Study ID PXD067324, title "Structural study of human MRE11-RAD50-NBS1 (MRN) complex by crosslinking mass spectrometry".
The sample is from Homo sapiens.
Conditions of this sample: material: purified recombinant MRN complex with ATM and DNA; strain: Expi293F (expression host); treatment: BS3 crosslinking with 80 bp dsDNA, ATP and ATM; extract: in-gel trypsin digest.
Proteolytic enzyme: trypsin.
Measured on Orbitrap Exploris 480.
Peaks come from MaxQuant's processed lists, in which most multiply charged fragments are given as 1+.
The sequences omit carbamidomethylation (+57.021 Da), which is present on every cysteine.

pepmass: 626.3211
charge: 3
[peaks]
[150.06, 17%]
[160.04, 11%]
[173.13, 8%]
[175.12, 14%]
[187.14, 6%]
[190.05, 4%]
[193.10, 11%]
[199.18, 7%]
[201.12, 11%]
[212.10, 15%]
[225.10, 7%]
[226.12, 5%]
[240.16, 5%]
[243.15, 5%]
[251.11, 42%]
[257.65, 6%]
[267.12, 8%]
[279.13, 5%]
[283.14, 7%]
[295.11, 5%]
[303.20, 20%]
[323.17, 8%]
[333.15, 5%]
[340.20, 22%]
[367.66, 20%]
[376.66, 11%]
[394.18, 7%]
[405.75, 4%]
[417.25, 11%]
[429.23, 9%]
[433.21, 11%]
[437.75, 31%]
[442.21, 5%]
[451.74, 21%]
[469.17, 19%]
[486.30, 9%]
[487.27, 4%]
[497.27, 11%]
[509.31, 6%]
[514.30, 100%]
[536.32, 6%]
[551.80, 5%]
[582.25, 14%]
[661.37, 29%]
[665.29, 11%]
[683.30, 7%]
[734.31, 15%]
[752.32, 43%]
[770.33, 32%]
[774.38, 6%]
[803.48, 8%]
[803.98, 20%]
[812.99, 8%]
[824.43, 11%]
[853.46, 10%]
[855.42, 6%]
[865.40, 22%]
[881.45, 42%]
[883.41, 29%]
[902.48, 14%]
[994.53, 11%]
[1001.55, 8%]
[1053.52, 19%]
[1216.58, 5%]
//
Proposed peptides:
1. HSDELTSLLGYFPNK[Formyl]K	leaning
2. HSDELTSLLGYFPNKK[Formyl]	doubtful
These differ only in where the modification sits.
Precursor neutral mass: 1875.941 Da
Peaks accounted for (top candidate): 173.13 (int SL-CO) | 201.12 (int SL) | 212.10 (int PN) | 225.10 (b2) | 257.65 (y4++) | 303.20 (y2) | 333.15 (b6-H2O++) | 376.66 (b7-H2O++) | 417.25 (y3) | 433.21 (b8-H2O++) | 442.21 (b8++) | 469.17 (b4) | 497.27 (y4-NH3) | 514.30 (y4) | 582.25 (b5) | 661.37 (y5) | 665.29 (b6-H2O) | 683.30 (b6) | 752.32 (b7-H2O) | 770.33 (b7) | 824.43 (y6) | 855.42 (a8) | 865.40 (b8-H2O) | 881.45 (y7) | 883.41 (b8) | 994.53 (y8) | 1053.52 (b10) | 1216.58 (b11)